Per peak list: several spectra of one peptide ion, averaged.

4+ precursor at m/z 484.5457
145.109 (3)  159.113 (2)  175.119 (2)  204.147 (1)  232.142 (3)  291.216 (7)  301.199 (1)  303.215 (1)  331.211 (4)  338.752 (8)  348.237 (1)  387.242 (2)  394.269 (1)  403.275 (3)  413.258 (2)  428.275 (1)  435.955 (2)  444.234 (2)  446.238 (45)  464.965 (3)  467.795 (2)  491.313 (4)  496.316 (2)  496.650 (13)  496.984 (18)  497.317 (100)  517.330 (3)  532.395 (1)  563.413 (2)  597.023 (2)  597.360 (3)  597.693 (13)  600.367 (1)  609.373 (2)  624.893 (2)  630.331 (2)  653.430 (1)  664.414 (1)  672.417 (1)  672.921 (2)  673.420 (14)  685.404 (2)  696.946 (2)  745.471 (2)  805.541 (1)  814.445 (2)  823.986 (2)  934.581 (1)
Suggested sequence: [iTRAQ4plex]-SVDPSK[iTRAQ4plex]VEEIK[iTRAQ4plex]K[iTRAQ4plex]
ID confidence: near certain, 99%
Mods: an iTRAQ 4-plex tag on the N-terminus, an iTRAQ 4-plex tag on K6, an iTRAQ 4-plex tag on K11 and an iTRAQ 4-plex tag on K12; Monoisotopic mass: 1934.1535 Da; Backbone bonds with an ion: 11 of 11; Order not fixed by the main ion series: none
Marked peaks: 291.216 = y1, 563.413 = y2, 338.752 = y3++, 805.541 = y4, 403.275 = y4++, 934.581 = y5, 467.795 = y5++, 517.330 = y6++, 653.430 = y7++, 435.955 = y7+++, 696.946 = y8++, 464.965 = y8+++, 745.471 = y9++, 497.317 = y9+++, 232.142 = b1, 331.211 = b2, 446.238 = b3, 394.269 = y4-H2O++, 204.147 = a1, 303.215 = a2, 685.404 = int(PSK[iTRAQ4plex]VE), 814.445 = int(PSK[iTRAQ4plex]VEE), 145.109 = whole tag

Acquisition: Origin (species): Plasmodium falciparum. Peptide fragmentation: HCD.